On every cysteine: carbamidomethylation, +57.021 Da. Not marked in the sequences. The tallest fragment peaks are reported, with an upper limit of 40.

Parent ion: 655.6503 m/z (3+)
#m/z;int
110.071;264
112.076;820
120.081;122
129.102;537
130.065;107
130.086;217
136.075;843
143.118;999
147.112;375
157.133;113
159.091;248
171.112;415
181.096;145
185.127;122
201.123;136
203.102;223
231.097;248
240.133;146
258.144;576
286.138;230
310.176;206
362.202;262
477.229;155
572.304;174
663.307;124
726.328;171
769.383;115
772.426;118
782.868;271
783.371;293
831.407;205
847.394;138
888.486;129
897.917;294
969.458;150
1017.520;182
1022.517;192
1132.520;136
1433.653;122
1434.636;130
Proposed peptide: AVTELGRPDAEYWN(+0.98)SQK (highly likely, 95%)
Mods: deamidation on N14
Monoisotopic mass: 1963.9276 Da
Cleavages seen: 8 of 16
Order not fixed by the main ion series: A1-V2, G6-Y12, S15-Q16
Annotated peaks: y_1 +K 147.112, y_3 +SQ 362.202, y_4 +N(+0.98) 477.229, y_5 +W 663.307, y_12^2+ 726.328, y_13^2+ +L 782.868, y_14^2+ +E 847.394, y_15^2+ +T 897.917, b_2 +AV 171.112, y_1-H2O 129.102, y_1-NH3 130.086, y_2-NH3 258.144, y_12-NH3 1434.636, a_2 143.118, internal-VT 201.123, internal-TE-CO 203.102, internal-TE 231.097, immonium Y 136.075, immonium W 159.091, y_13^2+ isotope 783.371

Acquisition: Species sampled: Homo sapiens. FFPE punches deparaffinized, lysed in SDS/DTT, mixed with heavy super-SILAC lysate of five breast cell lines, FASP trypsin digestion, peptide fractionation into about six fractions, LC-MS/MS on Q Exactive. The proteins had been digested by trypsin. Method used for fragmentation: HCD.